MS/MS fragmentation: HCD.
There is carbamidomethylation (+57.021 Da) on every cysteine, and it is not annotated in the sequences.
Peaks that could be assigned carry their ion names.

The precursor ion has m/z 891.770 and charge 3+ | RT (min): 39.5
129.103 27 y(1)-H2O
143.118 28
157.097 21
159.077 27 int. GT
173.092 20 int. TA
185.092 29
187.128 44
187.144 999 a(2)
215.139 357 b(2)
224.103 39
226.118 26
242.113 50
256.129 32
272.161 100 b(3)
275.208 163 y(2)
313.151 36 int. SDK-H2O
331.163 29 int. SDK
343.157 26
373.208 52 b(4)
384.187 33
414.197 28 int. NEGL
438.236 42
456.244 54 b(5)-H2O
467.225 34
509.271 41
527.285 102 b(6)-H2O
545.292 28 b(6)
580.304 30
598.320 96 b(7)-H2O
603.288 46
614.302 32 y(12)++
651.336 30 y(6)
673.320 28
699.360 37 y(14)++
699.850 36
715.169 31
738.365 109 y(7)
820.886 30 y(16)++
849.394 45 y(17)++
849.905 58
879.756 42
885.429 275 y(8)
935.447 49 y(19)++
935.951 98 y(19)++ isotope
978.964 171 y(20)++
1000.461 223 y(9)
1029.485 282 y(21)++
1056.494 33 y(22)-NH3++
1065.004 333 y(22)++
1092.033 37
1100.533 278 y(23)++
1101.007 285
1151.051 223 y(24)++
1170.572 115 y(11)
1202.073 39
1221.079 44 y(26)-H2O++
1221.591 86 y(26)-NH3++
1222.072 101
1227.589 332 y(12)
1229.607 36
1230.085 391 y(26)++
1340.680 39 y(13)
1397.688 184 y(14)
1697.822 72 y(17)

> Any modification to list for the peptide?
No reportable modification.

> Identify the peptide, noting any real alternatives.
1. TLGTTAATSTAGNEGLGGIDFSSSSDKK (very strong)

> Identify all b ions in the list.
b2, b3, b4 and b6.